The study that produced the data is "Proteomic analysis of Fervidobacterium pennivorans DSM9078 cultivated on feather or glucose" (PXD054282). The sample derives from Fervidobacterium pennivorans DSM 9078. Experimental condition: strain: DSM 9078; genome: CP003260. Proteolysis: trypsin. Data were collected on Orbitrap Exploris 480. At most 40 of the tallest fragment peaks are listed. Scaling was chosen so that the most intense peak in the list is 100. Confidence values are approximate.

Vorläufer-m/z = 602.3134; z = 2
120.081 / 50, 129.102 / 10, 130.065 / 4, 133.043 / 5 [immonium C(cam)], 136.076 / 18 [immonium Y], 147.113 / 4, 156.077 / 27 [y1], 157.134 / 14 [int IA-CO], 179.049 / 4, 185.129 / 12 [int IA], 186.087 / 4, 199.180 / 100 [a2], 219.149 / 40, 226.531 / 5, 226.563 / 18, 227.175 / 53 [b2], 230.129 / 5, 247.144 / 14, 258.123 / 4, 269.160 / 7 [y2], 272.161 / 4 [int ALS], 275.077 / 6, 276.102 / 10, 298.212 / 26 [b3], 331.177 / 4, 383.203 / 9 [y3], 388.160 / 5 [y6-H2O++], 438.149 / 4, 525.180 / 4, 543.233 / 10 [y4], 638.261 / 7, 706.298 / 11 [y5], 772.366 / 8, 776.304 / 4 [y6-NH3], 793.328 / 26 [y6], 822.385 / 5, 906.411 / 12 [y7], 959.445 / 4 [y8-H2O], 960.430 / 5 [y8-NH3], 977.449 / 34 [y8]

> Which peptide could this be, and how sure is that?
LIALSYC(cam)NLH, probability 99%

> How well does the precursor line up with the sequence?
A theoretical m/z of 602.3132 puts the error at +0.4 ppm.